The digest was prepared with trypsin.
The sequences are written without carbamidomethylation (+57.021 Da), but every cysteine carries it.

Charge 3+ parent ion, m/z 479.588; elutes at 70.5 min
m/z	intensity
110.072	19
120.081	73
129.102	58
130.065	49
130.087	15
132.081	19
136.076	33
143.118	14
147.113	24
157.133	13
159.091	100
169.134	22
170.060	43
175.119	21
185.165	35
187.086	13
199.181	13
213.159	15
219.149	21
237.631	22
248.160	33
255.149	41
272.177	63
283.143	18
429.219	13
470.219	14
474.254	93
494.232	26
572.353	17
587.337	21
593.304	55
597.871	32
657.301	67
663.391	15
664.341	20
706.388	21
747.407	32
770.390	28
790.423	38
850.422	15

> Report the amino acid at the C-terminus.
K (lysine).

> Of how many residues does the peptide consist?
Its length is 12 residues.

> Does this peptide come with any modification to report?
No, none to report.

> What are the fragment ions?
147.113 is y1 +K, 248.160 is y2 +T, 474.254 is y4 +PE, 237.631 is y4^2, 587.337 is y5 +L, 494.232 is b4, 664.341 is b6 +LG, 850.422 is b7 +W, 129.102 is y1-H2O, 130.087 is y1-NH3, 110.072 is imm. H, 159.091 is imm. W

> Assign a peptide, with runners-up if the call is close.
IHNELGWLPETK (99%)

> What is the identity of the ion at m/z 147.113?
mz=147.113; ion=y1; description=the last residue (K), charge 1+

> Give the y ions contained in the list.
y1, y2, y4 and y5.

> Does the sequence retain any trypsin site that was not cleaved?
No missed cleavages.